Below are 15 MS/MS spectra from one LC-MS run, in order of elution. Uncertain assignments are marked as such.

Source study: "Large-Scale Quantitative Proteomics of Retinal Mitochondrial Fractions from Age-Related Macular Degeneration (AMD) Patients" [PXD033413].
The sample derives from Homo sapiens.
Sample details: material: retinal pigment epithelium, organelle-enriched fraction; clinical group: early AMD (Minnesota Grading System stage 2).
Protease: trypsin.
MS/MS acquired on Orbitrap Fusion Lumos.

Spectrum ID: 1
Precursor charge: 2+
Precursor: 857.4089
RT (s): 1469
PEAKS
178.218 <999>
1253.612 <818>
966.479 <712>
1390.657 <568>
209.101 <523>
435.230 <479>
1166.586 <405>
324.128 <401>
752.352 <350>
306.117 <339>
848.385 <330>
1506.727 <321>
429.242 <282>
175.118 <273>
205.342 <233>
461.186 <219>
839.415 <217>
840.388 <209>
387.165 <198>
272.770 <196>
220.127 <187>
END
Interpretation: HADHSSLTLGSGSSTTR, probability 90%
Modified residues: none; Intensity explained: 49%; Organism: Homo sapiens
What each peak is: 175.118 (y1), 752.352 (y8), 966.479 (y10), 1166.586 (y12), 1253.612 (y13), 209.101 (b2), 324.128 (b3), 461.186 (b4), 306.117 (b3-H2O)

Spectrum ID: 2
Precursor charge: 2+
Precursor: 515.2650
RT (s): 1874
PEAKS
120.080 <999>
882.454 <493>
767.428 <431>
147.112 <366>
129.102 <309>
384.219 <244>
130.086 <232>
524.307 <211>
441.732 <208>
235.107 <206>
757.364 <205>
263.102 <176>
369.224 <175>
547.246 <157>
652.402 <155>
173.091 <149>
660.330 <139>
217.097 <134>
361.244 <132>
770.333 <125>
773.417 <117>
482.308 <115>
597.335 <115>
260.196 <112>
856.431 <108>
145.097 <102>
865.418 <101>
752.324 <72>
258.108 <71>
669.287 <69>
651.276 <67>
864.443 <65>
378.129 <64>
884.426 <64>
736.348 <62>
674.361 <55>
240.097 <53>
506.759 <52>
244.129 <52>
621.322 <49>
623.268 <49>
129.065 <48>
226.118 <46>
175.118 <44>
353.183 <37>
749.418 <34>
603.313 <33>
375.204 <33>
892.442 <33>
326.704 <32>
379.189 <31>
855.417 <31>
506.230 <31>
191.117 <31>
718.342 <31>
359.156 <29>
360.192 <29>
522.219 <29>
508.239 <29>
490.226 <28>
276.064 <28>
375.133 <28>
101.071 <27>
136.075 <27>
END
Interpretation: FDDKYTLK, probability 99%
Modified residues: none; Intensity explained: 65%; Organism: Homo sapiens
What each peak is: 147.112 (y1), 260.196 (y2), 361.244 (y3), 524.307 (y4), 652.402 (y5), 326.704 (y5^2+), 767.428 (y6), 384.219 (y6^2+), 882.454 (y7), 441.732 (y7^2+), 263.102 (b2), 378.129 (b3), 669.287 (b5), 770.333 (b6), 129.102 (y1-H2O), 130.086 (y1-NH3), 749.418 (y6-H2O), 864.443 (y7-H2O), 651.276 (b5-H2O), 752.324 (b6-H2O), 235.107 (a2), 244.129 (int DK), 359.156 (int DDK), 508.239 (int DKYT), 522.219 (int DDKY), 120.080 (imm(F)), 136.075 (imm(Y))
Further peaks fit a co-eluting peptide: TAVC(cam)DIPPR, 2+, precursor 514.76. Ions: 173.091 (b2), 175.118 (y1), 369.224 (y3), 482.308 (y4), 597.335 (y5), 757.364 (y6), 856.431 (y7)

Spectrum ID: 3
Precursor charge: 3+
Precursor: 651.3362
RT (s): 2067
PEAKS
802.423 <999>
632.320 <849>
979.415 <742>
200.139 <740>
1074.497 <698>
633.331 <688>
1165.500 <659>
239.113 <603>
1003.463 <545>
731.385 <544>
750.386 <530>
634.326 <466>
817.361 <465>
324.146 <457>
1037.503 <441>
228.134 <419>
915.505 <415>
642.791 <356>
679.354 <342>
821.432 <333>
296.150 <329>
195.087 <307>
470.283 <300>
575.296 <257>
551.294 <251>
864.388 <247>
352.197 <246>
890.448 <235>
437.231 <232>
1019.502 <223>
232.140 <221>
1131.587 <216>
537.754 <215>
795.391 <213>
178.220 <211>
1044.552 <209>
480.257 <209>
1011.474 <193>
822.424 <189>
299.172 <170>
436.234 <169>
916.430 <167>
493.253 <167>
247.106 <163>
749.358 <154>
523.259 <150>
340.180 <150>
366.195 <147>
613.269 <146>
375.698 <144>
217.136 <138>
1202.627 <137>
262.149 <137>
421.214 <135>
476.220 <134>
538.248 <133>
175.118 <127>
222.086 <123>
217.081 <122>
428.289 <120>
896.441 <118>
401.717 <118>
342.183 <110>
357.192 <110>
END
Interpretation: THLQAQAASEIAVGHQYK, probability 99%
Modified residues: none; Intensity explained: 45%; Organism: Homo sapiens
What each peak is: 575.296 (y4), 632.320 (y5), 731.385 (y6), 366.195 (y6^2+), 802.423 (y7), 401.717 (y7^2+), 915.505 (y8), 1044.552 (y9), 1131.587 (y10), 1202.627 (y11), 239.113 (b2), 352.197 (b3), 480.257 (b4), 551.294 (b5), 679.354 (b6), 340.180 (b6^2+), 750.386 (b7), 375.698 (b7^2+), 821.432 (b8), 1037.503 (b10), 421.214 (y3-NH3), 890.448 (b9-H2O), 1019.502 (b10-H2O), 195.087 (int GH), 217.081 (int SE), 228.134 (int AVG)

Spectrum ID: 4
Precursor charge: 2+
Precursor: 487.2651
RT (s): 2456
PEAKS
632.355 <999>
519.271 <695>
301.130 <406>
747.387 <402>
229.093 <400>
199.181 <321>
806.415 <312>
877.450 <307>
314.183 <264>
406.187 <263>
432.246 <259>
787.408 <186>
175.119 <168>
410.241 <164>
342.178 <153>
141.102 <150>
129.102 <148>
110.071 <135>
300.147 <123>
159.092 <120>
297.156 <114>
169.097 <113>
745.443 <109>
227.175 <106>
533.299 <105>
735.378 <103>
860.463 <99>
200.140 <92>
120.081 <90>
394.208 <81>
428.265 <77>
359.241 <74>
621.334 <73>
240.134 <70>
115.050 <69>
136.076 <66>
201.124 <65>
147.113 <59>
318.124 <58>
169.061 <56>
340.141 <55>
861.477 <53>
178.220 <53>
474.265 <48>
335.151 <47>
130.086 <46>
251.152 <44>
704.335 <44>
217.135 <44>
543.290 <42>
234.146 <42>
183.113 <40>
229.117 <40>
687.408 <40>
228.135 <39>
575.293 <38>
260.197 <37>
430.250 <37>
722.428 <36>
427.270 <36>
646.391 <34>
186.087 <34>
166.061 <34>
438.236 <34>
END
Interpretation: GGNIILAC(cam)R, probability 99%
Modified residues: carbamidomethylation on C8; Intensity explained: 38%; Organism: Homo sapiens
What each peak is: 175.119 (y1), 335.151 (y2), 406.187 (y3), 519.271 (y4), 632.355 (y5), 745.443 (y6), 430.250 (y7^2+), 115.050 (b2), 229.093 (b3), 342.178 (b4), 318.124 (y2-NH3), 438.236 (b5-NH3), 314.183 (a4)

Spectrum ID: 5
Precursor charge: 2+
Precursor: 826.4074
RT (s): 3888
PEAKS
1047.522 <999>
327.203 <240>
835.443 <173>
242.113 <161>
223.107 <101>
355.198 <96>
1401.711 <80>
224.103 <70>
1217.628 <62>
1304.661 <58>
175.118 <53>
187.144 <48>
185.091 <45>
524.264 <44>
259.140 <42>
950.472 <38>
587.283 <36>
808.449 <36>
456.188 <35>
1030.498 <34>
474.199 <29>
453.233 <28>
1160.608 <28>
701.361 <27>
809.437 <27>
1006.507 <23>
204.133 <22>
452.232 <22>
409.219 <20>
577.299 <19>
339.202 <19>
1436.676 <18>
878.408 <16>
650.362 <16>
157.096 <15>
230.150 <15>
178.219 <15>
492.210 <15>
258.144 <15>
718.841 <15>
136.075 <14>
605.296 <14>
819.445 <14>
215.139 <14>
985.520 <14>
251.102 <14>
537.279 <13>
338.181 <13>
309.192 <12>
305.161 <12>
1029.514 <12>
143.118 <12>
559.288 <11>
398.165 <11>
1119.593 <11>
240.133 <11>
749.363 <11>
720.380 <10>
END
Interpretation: FYYIVQEEKNYR, probability 75% or TLSDDIKESLESEGK via the M+1 peak, probability 15%
What each peak is, taking the likeliest candidate: 175.118 (y1), 338.181 (y2), 474.199 (b3), 587.283 (b4), 1047.522 (y8-H2O), 524.264 (y8-H2O^2+), 1160.608 (y9-H2O), 456.188 (b3-H2O), 559.288 (a4), 230.150 (int EK-CO), 240.133 (int EK-H2O), 258.144 (int EK), 136.075 (imm(Y))

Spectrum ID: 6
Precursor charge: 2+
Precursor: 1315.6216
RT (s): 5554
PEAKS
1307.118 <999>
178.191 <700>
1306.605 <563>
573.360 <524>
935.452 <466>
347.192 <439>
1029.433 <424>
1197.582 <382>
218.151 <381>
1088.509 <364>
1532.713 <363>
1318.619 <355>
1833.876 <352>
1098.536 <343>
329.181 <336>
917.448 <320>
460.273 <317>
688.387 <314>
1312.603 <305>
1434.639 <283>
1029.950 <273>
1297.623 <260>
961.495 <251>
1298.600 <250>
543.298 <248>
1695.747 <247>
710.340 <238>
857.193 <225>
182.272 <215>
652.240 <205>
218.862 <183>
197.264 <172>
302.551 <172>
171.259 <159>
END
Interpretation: EGLGVNEVHYVDNQDC(cam)IDLIEAK, probability 90%
Modified residues: carbamidomethylation on C16; Intensity explained: 63%; Organism: Homo sapiens
What each peak is: 218.151 (y2), 347.192 (y3), 460.273 (y4), 573.360 (y5), 688.387 (y6), 961.495 (y8), 1318.619 (y11), 1532.713 (y13), 1695.747 (y14), 935.452 (b9), 1098.536 (b10), 1197.582 (b11), 1312.603 (b12), 1029.433 (b18^2+), 329.181 (y3-H2O), 917.448 (b9-H2O), 1306.605 (prec-H2O^2+), 1307.118 (prec-NH3^2+)

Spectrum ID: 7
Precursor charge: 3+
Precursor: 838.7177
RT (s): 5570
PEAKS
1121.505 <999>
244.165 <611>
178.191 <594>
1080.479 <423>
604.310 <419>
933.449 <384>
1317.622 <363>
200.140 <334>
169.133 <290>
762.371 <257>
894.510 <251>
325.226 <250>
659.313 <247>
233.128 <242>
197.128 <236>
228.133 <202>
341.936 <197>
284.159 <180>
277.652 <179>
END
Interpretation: NIEGQMTPYYPVGMGNGTPC(cam)SLK, probability 90%
Modified residues: carbamidomethylation on C20; Intensity explained: 56%; Organism: Homo sapiens
What each peak is: 604.310 (y5), 762.371 (y7), 933.449 (y9), 1121.505 (y11), 1317.622 (y13), 659.313 (y13^2+), 228.133 (b2), 200.140 (a2), 169.133 (int PV-CO), 197.128 (int PV)

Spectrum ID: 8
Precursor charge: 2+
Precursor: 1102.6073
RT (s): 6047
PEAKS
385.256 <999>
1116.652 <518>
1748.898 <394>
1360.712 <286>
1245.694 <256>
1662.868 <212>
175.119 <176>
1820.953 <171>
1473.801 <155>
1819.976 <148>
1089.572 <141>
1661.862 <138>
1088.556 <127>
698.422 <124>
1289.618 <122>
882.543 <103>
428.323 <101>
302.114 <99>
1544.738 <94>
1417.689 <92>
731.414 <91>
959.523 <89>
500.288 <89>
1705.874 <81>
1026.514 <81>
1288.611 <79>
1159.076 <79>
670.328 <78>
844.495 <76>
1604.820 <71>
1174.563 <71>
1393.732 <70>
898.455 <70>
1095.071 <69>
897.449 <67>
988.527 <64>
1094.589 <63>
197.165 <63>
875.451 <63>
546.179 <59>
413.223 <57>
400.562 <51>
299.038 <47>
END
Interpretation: KTLISGMIDEPHAIVVDPLR, probability 99%
Modified residues: none; Intensity explained: 68%; Organism: Homo sapiens
What each peak is: 175.119 (y1), 385.256 (y3), 500.288 (y4), 698.422 (y6), 882.543 (y8), 1116.652 (y10), 1245.694 (y11), 1360.712 (y12), 1473.801 (y13), 1604.820 (y14), 1661.862 (y15), 1748.898 (y16), 731.414 (b7), 844.495 (b8), 959.523 (b9), 1088.556 (b10), 1393.732 (b13), 1819.976 (b17), 1662.868 (y15 13C)

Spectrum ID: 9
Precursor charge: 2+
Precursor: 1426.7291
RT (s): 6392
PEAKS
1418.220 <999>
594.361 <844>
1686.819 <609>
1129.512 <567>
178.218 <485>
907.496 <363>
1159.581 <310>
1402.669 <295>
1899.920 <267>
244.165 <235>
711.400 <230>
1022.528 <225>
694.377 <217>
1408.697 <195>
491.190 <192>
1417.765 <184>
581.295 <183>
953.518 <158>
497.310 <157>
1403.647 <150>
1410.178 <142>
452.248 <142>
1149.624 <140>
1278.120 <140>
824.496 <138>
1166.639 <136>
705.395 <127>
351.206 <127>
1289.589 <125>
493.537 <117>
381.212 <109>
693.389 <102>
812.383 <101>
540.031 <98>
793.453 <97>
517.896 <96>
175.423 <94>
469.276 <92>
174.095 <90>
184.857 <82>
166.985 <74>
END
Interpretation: QVAVAELLENVGQVNEHDGGAQPGPVPK, probability 90%
Modified residues: none; Intensity explained: 67%; Organism: Homo sapiens
What each peak is: 244.165 (y2), 497.310 (y5), 594.361 (y6), 793.453 (y8), 907.496 (y10), 1022.528 (y11), 1159.581 (y12), 1402.669 (y14), 1686.819 (y17), 1899.920 (y19), 469.276 (b5), 711.400 (b7), 824.496 (b8), 953.518 (b9), 1166.639 (b11), 705.395 (y7-NH3), 381.212 (b4-NH3), 452.248 (b5-NH3), 581.295 (b6-NH3), 693.389 (b7-H2O), 694.377 (b7-NH3), 1149.624 (b11-NH3), 1418.220 (prec-NH3^2+)

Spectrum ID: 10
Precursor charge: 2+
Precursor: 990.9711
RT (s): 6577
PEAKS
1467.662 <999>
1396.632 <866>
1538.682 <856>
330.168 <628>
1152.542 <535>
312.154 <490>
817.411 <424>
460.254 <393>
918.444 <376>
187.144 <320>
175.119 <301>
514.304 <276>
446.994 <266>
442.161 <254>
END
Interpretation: IDTIAADESFTELDLGDR, probability 99%
Modified residues: none; Intensity explained: 84%; Organism: Homo sapiens
What each peak is: 175.119 (y1), 460.254 (y4), 817.411 (y7), 918.444 (y8), 1152.542 (y10), 1396.632 (y12), 1467.662 (y13), 1538.682 (y14), 330.168 (b3), 312.154 (b3-H2O)

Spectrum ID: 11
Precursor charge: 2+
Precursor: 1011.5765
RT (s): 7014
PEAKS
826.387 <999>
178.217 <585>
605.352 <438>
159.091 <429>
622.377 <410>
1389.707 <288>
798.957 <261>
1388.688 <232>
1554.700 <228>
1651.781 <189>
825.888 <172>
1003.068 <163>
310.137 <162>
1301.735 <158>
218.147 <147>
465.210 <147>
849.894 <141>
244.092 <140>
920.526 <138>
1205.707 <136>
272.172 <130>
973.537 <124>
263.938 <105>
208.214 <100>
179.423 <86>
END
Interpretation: LALENYITALQAVPPRPR, probability 90%
Modified residues: none; Intensity explained: 21%; Organism: Homo sapiens
What each peak is: 272.172 (y2), 622.377 (y5), 1205.707 (y11), 605.352 (y5-NH3), 1003.068 (prec-NH3^2+)

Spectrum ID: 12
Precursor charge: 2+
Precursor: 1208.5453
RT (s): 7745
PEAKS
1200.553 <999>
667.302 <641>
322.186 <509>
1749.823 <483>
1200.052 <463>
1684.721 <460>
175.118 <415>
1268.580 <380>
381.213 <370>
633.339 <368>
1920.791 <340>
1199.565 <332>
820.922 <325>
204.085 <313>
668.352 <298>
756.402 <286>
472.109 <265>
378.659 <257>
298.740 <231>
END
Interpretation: EGPLVHVAC(cam)C(cam)C(cam)GNFFSSLFSK, probability 90%
Modified residues: carbamidomethylation on C9, carbamidomethylation on C10 and carbamidomethylation on C11; Intensity explained: 47%; Organism: Homo sapiens
What each peak is: 381.213 (y3), 668.352 (y6), 1684.721 (y14), 1920.791 (y16), 633.339 (b6), 1199.565 (prec-H2O^2+), 1200.052 (prec-NH3^2+), 1200.553 (prec-NH3^2+ 13C)

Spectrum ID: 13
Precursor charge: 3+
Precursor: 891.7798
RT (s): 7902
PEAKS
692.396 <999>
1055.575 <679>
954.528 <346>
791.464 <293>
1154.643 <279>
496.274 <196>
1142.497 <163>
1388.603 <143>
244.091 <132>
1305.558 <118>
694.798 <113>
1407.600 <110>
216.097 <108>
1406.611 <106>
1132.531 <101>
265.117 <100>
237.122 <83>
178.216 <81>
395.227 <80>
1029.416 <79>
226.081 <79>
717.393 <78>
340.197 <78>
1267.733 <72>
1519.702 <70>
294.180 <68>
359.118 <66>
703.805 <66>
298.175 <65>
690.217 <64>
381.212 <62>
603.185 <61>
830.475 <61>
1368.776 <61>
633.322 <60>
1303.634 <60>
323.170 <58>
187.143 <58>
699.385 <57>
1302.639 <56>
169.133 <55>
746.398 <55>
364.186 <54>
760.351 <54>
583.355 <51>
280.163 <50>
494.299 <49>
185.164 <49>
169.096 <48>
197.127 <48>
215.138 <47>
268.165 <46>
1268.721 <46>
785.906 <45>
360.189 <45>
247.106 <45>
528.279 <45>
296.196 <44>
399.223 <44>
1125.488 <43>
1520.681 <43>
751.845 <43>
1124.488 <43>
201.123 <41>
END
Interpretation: NEDEDSPNKLYTLVTYVPVTTFK, probability 99%
Modified residues: none; Intensity explained: 82%; Organism: Homo sapiens
What each peak is: 294.180 (y2), 395.227 (y3), 496.274 (y4), 298.175 (y5^2+), 692.396 (y6), 791.464 (y7), 954.528 (y8), 1055.575 (y9), 1154.643 (y10), 1267.733 (y11), 1368.776 (y12), 244.091 (b2), 359.118 (b3), 603.185 (b5), 690.217 (b6), 1029.416 (b9), 1142.497 (b10), 1305.558 (b11), 1406.611 (b12), 703.805 (b12^2+), 1519.702 (b13), 760.351 (b13^2+), 226.081 (b2-H2O), 1124.488 (b10-H2O), 1388.603 (b12-H2O), 694.798 (b12-H2O^2+), 751.845 (b13-NH3^2+), 216.097 (a2), 169.133 (int VP-CO), 187.143 (int TL-CO), 197.127 (int VP), 201.123 (int VT), 215.138 (int TL), 237.122 (int YT-CO), 247.106 (int YT-H2O), 265.117 (int YT), 296.196 (int VPV), 340.197 (int PNK), 360.189 (int YVP), 364.186 (int VTY), 399.223 (int PVTT), 717.393 (int PNKLYT), 1125.488 (b10-H2O 13C)

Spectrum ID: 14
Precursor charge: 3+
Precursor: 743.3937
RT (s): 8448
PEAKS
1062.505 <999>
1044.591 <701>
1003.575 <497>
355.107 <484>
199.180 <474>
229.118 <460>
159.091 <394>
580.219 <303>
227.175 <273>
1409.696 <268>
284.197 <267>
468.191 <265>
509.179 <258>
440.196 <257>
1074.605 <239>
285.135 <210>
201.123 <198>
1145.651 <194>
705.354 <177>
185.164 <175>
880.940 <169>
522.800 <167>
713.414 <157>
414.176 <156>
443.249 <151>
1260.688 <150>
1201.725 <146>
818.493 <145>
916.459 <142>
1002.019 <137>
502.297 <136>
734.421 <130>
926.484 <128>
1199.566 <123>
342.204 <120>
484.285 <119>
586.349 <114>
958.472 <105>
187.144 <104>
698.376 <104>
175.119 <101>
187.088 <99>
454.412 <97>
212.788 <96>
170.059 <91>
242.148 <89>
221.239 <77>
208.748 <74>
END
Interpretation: LLGLAGFFPLHPMMITNAER, probability 90%
Modified residues: none; Intensity explained: 29%; Organism: Homo sapiens
What each peak is: 175.119 (y1), 1062.505 (y9), 1199.566 (y10), 1409.696 (y12), 705.354 (y12^2+), 880.940 (y15^2+), 916.459 (y16^2+), 227.175 (b2), 284.197 (b3), 199.180 (a2), 242.148 (int GLA)

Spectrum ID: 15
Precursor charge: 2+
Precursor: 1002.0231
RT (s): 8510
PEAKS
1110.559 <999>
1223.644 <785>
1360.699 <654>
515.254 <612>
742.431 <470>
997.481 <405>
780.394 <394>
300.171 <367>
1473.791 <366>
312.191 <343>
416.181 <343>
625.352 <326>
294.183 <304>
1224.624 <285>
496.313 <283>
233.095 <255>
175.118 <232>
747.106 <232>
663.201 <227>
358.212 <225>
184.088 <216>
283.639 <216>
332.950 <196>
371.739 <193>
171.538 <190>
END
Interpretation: IWTELHILSQFMDTLR, probability 90%
Modified residues: none; Intensity explained: 46%; Organism: Homo sapiens
What each peak is: 175.118 (y1), 997.481 (y8), 1110.559 (y9), 1223.644 (y10), 1360.699 (y11), 1473.791 (y12), 300.171 (b2), 780.394 (b6)